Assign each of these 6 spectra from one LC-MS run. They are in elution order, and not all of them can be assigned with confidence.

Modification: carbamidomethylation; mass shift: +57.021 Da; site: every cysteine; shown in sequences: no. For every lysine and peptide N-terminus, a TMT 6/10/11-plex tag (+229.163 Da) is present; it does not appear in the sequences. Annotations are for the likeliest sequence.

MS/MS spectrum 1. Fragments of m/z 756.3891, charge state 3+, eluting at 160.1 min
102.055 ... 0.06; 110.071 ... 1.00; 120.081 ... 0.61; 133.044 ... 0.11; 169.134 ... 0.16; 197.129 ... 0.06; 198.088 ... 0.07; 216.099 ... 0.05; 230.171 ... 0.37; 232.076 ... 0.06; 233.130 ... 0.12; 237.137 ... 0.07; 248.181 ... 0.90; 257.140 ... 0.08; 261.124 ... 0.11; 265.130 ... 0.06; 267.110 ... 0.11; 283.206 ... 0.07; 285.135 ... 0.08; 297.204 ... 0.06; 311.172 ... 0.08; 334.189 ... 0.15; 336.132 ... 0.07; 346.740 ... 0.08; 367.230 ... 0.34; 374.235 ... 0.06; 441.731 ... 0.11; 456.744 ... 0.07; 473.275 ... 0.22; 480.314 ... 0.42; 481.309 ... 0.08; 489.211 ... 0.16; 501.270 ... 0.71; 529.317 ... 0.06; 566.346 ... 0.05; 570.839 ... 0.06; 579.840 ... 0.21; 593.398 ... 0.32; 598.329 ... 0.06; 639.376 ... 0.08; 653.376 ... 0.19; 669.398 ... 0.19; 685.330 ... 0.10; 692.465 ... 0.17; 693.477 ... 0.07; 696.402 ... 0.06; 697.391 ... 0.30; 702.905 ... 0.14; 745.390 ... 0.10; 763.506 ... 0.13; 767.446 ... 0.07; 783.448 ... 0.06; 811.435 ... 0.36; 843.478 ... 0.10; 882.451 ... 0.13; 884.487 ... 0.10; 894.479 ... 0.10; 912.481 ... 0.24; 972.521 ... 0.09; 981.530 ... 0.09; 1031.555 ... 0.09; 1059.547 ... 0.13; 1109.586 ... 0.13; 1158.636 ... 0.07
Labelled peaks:
489.211 y(4)
685.330 y(6) +PV
367.230 b(1) +H
480.314 b(2) +I
593.398 b(3) +I
297.204 b(3)(2+)
692.465 b(4) +V
346.740 b(4)(2+)
763.506 b(5) +A
1109.586 b(8) +CEG
334.189 int(PVH)
102.055 imm. E
110.071 imm. H
120.081 imm. F
133.044 imm. C(cam)
230.171 tag ion
Peptide call: HIIVACEGNPYVPVHFDA, favoured, 75%; else none of these, outside chance, 25%

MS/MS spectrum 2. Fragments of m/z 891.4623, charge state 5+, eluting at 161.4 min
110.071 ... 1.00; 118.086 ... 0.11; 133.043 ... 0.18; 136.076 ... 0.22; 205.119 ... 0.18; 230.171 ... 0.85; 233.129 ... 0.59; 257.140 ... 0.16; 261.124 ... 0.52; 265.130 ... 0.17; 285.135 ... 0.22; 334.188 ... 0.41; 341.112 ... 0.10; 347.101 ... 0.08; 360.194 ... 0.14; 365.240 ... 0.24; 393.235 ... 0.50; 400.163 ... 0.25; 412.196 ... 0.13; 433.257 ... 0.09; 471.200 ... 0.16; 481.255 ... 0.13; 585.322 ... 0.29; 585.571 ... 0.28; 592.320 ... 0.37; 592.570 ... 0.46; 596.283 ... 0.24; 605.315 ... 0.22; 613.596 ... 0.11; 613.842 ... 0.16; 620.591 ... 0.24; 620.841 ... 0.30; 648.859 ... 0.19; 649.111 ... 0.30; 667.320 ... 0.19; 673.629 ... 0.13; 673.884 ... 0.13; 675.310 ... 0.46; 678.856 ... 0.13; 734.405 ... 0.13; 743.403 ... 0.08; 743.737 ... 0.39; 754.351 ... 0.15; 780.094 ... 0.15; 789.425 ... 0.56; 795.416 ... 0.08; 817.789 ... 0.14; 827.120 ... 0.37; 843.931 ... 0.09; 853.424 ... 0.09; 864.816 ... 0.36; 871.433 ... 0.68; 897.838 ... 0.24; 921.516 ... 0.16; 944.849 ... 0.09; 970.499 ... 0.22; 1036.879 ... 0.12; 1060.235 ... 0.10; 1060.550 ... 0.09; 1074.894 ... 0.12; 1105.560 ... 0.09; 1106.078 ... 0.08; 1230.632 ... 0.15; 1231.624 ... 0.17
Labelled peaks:
118.086 y(1) +V
205.119 y(2) +S
675.310 y(6)
871.433 y(8) +PV
970.499 y(9) +V
393.235 b(1) +Y
605.315 b(3) +PN(+0.98)
678.856 b(7)(2+)
843.931 b(10)(2+) +TTQ
743.737 b(13)(3+) +ANK
789.425 b(14)(3+) +H
827.120 b(15)(3+) +I
864.816 b(16)(3+) +I
897.838 b(17)(3+) +V
921.516 b(18)(3+) +A
1036.879 b(21)(3+) +CEG
1074.894 b(22)(3+) +N
853.424 y(8)-H2O
365.240 a(1)
233.129 int(PY-CO)
257.140 int(HF-CO)
261.124 int(PY)
285.135 int(HF)
334.188 int(PVH)
347.101 int(N(+0.98)CA)
360.194 int(PYV)
400.163 int(HFD)
433.257 int(VPVH)
471.200 int(HFDA)
481.255 int(PVHF)
596.283 int(PVHFD)
667.320 int(PVHFDA)
110.071 imm. H
133.043 imm. C(cam)
136.076 imm. Y
230.171 tag ion
Peptide call: YPN(+0.98)CAYKTTQANKHIIVACEGNPYVPVHFDASV selected as M+1, probable, 90%
Protein's organism: Bos taurus

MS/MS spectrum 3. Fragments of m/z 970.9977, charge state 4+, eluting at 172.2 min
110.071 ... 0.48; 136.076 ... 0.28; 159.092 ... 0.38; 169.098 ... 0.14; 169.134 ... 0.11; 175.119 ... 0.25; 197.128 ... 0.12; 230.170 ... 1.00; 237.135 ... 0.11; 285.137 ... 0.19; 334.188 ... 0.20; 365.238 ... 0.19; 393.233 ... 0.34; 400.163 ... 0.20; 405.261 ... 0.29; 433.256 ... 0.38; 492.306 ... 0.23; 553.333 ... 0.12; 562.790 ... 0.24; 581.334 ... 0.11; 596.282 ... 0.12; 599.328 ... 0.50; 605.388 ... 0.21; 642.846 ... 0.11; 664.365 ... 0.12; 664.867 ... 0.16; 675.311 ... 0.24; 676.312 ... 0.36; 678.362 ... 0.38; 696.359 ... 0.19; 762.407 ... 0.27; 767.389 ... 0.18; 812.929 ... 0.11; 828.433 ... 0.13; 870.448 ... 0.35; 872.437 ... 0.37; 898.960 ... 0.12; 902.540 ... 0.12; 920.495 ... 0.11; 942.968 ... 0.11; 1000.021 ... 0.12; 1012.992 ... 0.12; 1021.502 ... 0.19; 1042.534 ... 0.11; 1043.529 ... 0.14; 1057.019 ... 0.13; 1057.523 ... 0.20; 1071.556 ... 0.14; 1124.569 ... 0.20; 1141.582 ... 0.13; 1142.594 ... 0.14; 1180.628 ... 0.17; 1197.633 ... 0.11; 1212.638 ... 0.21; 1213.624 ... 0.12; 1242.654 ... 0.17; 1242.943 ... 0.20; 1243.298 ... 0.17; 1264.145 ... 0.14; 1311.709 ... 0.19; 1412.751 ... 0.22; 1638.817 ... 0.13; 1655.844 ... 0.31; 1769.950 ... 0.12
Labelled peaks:
175.119 y(1) +R
1141.582 y(6)
1212.638 y(7) +A
1311.709 y(8) +V
1412.751 y(9) +T
1655.844 y(11) +GW
828.433 y(11)(2+)
920.495 y(13)(2+) +AL
1071.556 y(17)(2+)
1638.817 y(28)(2+)
393.233 b(1) +Y
492.306 b(2) +V
605.388 b(3) +L
1197.633 b(8)
599.328 b(8)(2+)
642.846 b(9)(2+) +S
678.362 b(10)(2+) +A
762.407 b(12)(2+) +PA
812.929 b(13)(2+) +T
870.448 b(14)(2+) +D
898.960 b(15)(2+) +G
1021.502 b(18)(2+) +SGT
1057.019 b(19)(2+) +A
1124.569 y(6)-NH3
562.790 y(6)-NH3(2+)
902.540 b(6)-NH3
1180.628 b(8)-NH3
1012.992 b(18)-NH3(2+)
365.238 a(1)
169.098 int(AP)
136.076 imm. Y
159.092 imm. W
230.170 tag ion
1057.523 b(19)(2+)+i
1142.594 y(6)+i
Peptide call: YVLTGRYDSAPATDGSGTALGWTVAW(+31.99)KNNYR, probable, 85%; else none of these, outside chance, 15%
Protein's organism: Streptomyces avidinii

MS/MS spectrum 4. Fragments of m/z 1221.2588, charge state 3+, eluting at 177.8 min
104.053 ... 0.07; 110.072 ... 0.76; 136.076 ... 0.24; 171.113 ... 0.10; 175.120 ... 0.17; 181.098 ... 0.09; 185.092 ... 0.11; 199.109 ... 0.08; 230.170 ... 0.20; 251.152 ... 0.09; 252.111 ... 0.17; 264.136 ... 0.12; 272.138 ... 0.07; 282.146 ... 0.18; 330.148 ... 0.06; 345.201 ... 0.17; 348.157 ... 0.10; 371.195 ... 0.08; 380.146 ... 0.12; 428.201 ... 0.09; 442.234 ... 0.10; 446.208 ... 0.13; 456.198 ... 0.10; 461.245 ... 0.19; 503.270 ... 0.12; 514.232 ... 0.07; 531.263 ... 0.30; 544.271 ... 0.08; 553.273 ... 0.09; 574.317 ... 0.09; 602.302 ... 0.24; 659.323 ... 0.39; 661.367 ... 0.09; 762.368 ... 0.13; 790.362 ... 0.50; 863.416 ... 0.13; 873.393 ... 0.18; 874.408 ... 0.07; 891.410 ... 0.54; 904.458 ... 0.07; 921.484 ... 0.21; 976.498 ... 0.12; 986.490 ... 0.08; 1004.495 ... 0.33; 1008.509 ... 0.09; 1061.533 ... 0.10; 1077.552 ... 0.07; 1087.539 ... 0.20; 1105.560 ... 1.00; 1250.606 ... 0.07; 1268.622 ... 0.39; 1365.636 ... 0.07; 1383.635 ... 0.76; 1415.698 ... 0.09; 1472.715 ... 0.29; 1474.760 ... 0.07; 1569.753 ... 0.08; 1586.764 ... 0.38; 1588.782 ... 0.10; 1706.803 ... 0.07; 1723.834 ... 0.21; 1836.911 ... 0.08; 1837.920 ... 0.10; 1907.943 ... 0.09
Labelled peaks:
175.120 y(1) +R
461.245 y(4) +ATN
661.367 y(6) +SI
921.484 y(8) +PY
1008.509 y(9) +S
1415.698 y(12) +FYP
1472.715 y(13) +G
1586.764 y(14) +N
1723.834 y(15) +H
1836.911 y(16) +L
1907.943 y(17) +A
345.201 b(1) +D
531.263 b(3) +GE
602.302 b(4) +A
659.323 b(5) +G
790.362 b(6) +M
891.410 b(7) +T
1004.495 b(8) +L
1268.622 b(10) +TY
1383.635 b(11) +D
272.138 y(2)-NH3
904.458 y(8)-NH3
1569.753 y(14)-NH3
1706.803 y(15)-NH3
873.393 b(7)-H2O
986.490 b(8)-H2O
1087.539 b(9)-H2O
1250.606 b(10)-H2O
1365.636 b(11)-H2O
503.270 a(3)
762.368 a(6)
863.416 a(7)
976.498 a(8)
171.113 int(PT-CO)
181.098 int(PT-H2O)
185.092 int(PS)
199.109 int(PT)
251.152 int(LH)
252.111 int(HN)
264.136 int(PSP-H2O)
282.146 int(PSP)
330.148 int(YPS-H2O)
348.157 int(YPS)
371.195 int(PTTA)
380.146 int(TYD)
442.234 int(PTTAA)
456.198 int(HNGF)
104.053 imm. M
110.072 imm. H
136.076 imm. Y
230.170 tag ion
1837.920 y(16)+i
Peptide call: DGEAGMTLTYDPTTAALHNGFYPSPYSIATNR selected as M+1, secure, 99%
Protein's organism: Mus musculus

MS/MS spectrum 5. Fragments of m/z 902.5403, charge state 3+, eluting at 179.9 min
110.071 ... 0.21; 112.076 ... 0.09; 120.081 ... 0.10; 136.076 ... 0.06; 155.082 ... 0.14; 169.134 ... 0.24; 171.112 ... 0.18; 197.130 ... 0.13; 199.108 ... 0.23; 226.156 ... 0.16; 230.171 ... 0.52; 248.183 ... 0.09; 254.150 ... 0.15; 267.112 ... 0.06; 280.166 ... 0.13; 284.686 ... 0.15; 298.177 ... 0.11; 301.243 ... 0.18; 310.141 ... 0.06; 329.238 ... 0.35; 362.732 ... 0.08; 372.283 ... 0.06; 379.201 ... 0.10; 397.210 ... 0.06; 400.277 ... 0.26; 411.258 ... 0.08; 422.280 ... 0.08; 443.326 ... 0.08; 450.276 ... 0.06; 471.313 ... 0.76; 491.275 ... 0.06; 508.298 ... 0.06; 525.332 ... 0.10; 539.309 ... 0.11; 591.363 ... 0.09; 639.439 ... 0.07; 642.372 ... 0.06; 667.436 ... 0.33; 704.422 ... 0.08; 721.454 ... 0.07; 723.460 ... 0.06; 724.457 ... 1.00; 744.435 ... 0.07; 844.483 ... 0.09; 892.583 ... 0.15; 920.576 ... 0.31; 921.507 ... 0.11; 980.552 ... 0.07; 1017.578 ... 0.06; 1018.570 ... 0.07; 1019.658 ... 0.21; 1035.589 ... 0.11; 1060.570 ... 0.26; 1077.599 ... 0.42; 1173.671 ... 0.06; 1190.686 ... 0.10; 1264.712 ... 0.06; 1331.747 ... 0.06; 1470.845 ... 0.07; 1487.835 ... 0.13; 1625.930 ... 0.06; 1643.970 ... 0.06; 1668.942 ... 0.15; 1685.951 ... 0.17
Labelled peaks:
525.332 y(4)
721.454 y(6) +PV
980.552 y(9) +MGA
1077.599 y(10) +P
539.309 y(10)(2+)
1190.686 y(11) +L
1487.835 y(14) +PTV
744.435 y(14)(2+)
1685.951 y(16) +PT
329.238 b(1) +V
400.277 b(2) +A
471.313 b(3) +A
667.436 b(5) +PV
724.457 b(6) +G
920.576 b(8) +PV
1019.658 b(9) +V
508.298 y(4)-NH3
704.422 y(6)-NH3
1060.570 y(10)-NH3
1173.671 y(11)-NH3
1470.845 y(14)-NH3
1668.942 y(16)-NH3
301.243 a(1)
372.283 a(2)
443.326 a(3)
639.439 a(5)
892.583 a(8)
155.082 int(GP)
169.134 int(PV-CO)
171.112 int(PT-CO)
197.130 int(PV)
199.108 int(PT)
254.150 int(PVG)
280.166 int(VPT-H2O)
298.177 int(VPT)
397.210 int(PTPT)
411.258 int(PTVL)
230.171 tag ion
Peptide call: VAAPVGPVVPTPTVLPMGAPVPRPR selected as M+1, secure, 99%
Protein's organism: Mus musculus

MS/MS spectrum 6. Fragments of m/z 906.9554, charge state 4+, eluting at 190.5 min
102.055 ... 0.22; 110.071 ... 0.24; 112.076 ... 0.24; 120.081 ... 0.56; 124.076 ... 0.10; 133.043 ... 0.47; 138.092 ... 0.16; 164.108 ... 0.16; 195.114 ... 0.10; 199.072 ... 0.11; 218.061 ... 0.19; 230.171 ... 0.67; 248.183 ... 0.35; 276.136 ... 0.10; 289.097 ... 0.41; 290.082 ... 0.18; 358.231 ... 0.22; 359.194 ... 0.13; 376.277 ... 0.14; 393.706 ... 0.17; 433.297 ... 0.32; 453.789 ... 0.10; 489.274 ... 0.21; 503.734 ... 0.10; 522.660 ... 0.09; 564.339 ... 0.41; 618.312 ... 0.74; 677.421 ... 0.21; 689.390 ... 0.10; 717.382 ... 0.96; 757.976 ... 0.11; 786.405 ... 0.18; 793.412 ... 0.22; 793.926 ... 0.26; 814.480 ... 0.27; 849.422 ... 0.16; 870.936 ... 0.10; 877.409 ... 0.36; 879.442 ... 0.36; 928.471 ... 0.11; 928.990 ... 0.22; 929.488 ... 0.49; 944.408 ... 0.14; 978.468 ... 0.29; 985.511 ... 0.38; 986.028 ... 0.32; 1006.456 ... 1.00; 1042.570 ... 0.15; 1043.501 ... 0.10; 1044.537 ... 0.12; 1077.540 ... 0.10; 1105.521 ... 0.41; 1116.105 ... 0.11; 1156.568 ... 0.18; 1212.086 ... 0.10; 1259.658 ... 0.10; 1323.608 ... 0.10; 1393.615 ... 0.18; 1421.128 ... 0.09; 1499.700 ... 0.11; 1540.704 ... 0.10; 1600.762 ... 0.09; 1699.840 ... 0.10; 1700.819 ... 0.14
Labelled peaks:
376.277 y(1) +K
433.297 y(2) +G
564.339 y(3) +M
677.421 y(4) +L
814.480 y(5) +H
1044.537 y(7) +DD
793.412 y(12)(2+)
879.442 y(14)(2+) +GD
928.990 y(15)(2+) +V
985.511 y(16)(2+) +I
1259.658 y(21)(2+)
358.231 b(1) +Q
489.274 b(2) +M
618.312 b(3) +E
717.382 b(4) +V
877.409 b(5) +C
1006.456 b(6) +E
1105.521 b(7) +V
1393.615 b(10) +CGA
1540.704 b(11) +F
870.936 y(14)-NH3(2+)
689.390 a(4)
849.422 a(5)
218.061 int(CG)
276.136 int(GAF)
289.097 int(CGA)
290.082 int(CE)
102.055 imm. E
110.071 imm. H
120.081 imm. F
133.043 imm. C(cam)
230.171 tag ion
929.488 y(15)(2+)+i
Peptide call: QMEVCEVCGAFLIVGDAQSRVDDHLMGK selected as M+2, secure, 99%
Protein's organism: Mus musculus

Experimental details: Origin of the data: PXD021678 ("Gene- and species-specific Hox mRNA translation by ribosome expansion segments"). The biological material was derived from Mus musculus. The study asks how a stem-loop in the 5' UTR of mouse Hoxa9 mRNA recruits ribosomes through rRNA expansion segment ES9S. RNA-protein complexes were pulled down with 4xS1m-aptamer fusion RNAs (Hoxa9 elements P3 and P4 in C3H/10T1/2 cell lysate; Hoxa9 IRES180 and an unrelated viral IRES in E11.5 embryo lysate) against an aptamer-only control, and quantified by TMT 6plex. Proteins were digested with trypsin. The instrument in this experiment was LTQ Orbitrap Elite; ions were fragmented by HCD.